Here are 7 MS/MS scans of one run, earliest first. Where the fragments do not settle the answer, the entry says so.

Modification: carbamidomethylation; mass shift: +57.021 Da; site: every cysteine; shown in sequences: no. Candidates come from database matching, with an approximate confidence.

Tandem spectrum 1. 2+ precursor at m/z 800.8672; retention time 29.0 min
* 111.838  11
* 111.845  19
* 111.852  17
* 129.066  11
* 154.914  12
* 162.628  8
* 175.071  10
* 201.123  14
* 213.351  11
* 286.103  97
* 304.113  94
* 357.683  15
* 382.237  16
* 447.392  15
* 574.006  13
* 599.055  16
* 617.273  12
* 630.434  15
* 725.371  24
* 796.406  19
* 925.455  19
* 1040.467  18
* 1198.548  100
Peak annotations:
y3 +TQK(+6) 382.237
y6 +LDD 725.371
y7 +A 796.406
y8 +E 925.455
y9 +D 1040.467
y11 +GT 1198.548
b2 +SS 175.071
b3 +E 304.113
b3-H2O 286.103
Suggested sequence: SSEVGTDEALDDTQK(+6)
Match confidence: very strong, 99%
Theoretical neutral mass: 1599.7207 Da
Matched intensity: 68%
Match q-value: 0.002
Precursor neutral mass: 1599.720 Da

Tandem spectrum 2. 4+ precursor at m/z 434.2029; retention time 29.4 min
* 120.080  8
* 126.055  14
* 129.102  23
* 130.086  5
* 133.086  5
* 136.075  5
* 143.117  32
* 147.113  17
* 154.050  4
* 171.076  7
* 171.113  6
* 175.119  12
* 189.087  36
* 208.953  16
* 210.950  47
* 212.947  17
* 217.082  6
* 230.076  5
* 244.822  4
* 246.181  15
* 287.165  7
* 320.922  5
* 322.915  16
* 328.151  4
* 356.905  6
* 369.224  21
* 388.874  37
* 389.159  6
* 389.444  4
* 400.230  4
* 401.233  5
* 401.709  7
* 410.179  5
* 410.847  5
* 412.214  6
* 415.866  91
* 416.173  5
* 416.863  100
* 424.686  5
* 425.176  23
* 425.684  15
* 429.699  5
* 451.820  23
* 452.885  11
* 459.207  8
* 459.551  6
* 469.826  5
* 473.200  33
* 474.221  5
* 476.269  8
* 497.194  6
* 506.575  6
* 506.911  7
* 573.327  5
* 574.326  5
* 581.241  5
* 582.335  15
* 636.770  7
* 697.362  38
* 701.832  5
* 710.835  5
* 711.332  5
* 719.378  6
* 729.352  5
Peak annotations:
y1 +K 147.113
y2 +V 246.181
y4 +TE 476.269
y5 +P 573.327
y5++ 287.165
y13++ 710.835
y13+++ 474.221
y14+++ +P 506.575
b2 +SE 217.082
b9++ 497.194
b11++ +PA 581.241
y1-H2O 129.102
y1-NH3 130.086
y13-H2O++ 701.832
a2 189.087
precursor-H2O++++ 429.699
y14+++ isotope 506.911
y13++ isotope 711.332
Suggested sequence: SEPPESEAKPAPTEVK and a calcium ion in place of two protons (+37.947 Da), position not fixed by the fragments
Match confidence: weak, 40%
Precursor neutral mass: 1732.782 Da

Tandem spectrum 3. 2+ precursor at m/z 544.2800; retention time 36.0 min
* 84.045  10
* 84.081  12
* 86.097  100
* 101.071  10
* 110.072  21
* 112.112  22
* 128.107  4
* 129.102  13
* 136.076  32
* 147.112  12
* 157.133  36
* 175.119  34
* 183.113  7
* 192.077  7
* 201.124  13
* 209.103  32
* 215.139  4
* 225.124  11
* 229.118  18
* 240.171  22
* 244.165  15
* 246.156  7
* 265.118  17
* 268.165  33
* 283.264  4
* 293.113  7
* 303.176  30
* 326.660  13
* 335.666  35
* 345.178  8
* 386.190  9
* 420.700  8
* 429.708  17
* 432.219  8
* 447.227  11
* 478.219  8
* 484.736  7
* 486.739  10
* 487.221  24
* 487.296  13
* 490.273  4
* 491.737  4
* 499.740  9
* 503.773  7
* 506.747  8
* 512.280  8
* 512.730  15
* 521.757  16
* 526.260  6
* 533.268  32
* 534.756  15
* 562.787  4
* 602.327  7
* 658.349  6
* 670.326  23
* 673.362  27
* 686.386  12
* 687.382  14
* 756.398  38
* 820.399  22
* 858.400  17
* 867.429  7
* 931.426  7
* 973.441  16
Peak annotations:
y1 +R 175.119
y2 +A 246.156
y4 +QI 487.296
y5 +D 602.327
y6 +A 673.362
y7 +M(ox) 820.399
b2 +(+26)-LQ 268.165
y7-CH4SO 756.398
y8-NH3 931.426
a1 112.112
a2 240.171
precursor-CH4SO++ 512.280
imm. Q-NH3 84.045
imm. L/I 86.097
imm. Q 101.071
Suggested sequence: (+26)-LQM(ox)ADQIAR
Match confidence: strong, 85%
Theoretical neutral mass: 1086.5492 Da
Matched intensity: 35%
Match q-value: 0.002
Precursor neutral mass: 1086.545 Da

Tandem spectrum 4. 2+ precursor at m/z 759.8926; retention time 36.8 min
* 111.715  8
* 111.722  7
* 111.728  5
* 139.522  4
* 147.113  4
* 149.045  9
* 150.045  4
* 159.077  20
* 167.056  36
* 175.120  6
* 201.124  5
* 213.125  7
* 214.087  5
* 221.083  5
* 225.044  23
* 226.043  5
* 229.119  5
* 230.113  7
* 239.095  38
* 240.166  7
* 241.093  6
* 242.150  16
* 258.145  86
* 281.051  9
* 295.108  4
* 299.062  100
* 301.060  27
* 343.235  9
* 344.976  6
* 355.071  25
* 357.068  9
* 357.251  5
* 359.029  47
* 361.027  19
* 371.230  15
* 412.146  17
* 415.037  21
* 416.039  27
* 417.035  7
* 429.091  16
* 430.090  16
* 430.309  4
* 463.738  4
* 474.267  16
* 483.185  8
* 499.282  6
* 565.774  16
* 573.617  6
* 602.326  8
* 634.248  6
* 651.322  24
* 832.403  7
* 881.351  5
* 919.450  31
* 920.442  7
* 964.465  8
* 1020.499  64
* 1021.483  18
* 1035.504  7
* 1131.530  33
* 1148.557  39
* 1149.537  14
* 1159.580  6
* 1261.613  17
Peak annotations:
y2 +SK(+6) 240.166
y4 +SF 474.267
y5 +Q 602.326
y8 +STE 919.450
y9 +T 1020.499
y10 +Q 1148.557
b2 +TG 159.077
b3 +V 258.145
b4 +I 371.230
y10-NH3 1131.530
y10-H2O++ 565.774
a4 343.235
Suggested sequence: TGVIQTSTEQSFSK(+6)
Match confidence: very strong, 99%
Theoretical neutral mass: 1517.7669 Da
Matched intensity: 33%
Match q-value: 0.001
Precursor neutral mass: 1517.771 Da

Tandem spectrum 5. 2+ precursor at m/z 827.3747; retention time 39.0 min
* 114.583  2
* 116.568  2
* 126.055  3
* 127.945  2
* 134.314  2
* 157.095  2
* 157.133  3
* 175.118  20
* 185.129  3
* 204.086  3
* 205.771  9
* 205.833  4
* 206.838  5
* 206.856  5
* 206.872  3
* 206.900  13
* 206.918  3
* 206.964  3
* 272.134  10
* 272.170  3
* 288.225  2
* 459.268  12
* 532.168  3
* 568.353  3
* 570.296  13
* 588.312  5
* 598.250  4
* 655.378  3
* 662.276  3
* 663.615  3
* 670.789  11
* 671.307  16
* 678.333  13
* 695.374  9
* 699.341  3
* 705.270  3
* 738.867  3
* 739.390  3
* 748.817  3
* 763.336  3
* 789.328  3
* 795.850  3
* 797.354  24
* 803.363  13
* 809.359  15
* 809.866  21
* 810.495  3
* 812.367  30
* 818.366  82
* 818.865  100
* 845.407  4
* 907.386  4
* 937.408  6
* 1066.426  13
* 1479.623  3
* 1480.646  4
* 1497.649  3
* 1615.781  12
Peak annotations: -
Suggested sequence: unassigned
Precursor neutral mass: 1652.735 Da

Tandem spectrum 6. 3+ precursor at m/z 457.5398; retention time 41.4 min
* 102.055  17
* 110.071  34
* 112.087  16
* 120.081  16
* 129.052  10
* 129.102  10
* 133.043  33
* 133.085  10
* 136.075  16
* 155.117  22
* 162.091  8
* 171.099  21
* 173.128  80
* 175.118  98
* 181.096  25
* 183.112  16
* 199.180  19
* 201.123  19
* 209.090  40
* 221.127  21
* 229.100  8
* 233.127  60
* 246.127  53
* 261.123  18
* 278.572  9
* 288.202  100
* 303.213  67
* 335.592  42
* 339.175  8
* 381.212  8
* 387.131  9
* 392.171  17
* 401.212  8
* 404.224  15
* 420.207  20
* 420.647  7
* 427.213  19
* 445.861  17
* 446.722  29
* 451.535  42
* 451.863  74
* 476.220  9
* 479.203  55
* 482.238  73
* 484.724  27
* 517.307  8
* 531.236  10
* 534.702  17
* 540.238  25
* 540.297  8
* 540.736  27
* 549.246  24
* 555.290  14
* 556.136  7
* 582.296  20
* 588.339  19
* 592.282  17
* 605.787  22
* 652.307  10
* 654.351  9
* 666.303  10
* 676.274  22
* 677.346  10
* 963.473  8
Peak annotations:
y1 +R 175.118
y2 +K 303.213
y5 +GID 588.339
y8++ +D(ca)NL 484.724
y9++ +E 549.246
y10++ +L 605.787
b4 556.136
y3-NH3 401.212
y9-H2O++ 540.238
y9-NH3++ 540.736
a1 133.043
a2 246.127
precursor-H2O+++ 451.535
precursor-NH3+++ 451.863
imm. E 102.055
imm. R-NH3 112.087
Suggested sequence: CLEDNLGIDKR and a calcium ion in place of two protons (+37.947 Da), position not fixed by the fragments
Match confidence: strong, 90%
Precursor neutral mass: 1369.598 Da

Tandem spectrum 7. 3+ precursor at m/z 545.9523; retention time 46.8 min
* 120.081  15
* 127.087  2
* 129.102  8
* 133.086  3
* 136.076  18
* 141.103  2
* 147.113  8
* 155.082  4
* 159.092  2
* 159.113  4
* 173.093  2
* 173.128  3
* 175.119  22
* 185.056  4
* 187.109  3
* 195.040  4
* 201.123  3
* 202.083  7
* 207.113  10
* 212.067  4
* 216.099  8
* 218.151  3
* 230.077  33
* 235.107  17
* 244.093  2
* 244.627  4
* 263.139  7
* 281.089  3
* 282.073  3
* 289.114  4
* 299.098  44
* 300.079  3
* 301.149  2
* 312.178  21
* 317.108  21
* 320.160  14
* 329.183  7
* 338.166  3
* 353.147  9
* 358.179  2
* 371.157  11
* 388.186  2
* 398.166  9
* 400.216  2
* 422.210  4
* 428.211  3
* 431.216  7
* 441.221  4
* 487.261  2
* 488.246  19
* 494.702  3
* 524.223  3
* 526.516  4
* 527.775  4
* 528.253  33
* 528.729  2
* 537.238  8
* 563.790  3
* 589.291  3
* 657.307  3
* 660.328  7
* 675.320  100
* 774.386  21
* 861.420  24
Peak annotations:
y1 +K 147.113
y4 +M(ox)AY 528.253
y5 +F 675.320
y5++ 338.166
y6 +V 774.386
b3 +DKG 301.149
b4 +V 400.216
y1-H2O 129.102
imm. F 120.081
imm. Y 136.076
Suggested sequence: DKGVNSFLVFM(ox)AYK as its M+1 isotope
Match confidence: weak, 55%
Precursor neutral mass: 1634.835 Da (M+1 peak)

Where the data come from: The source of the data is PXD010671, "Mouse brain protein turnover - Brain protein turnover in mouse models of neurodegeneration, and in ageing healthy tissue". Source species: Mus musculus. The study combines metabolic labelling of live mice with heavy lysine (K6) and proteomic profiling to measure protein turnover and abundance in brain and spinal cord. Mouse models of neurodegeneration (TgCRND8, App NL-F knockin, SOD1-G93A) at presymptomatic and symptomatic ages are compared with age-matched wild-type mice, and ageing wild-type mice are also compared. Sample conditions: medium: heavy lysine (13C6-lysine) diet. The protease used was trypsin. How were the spectra acquired? On Q Exactive, using HCD.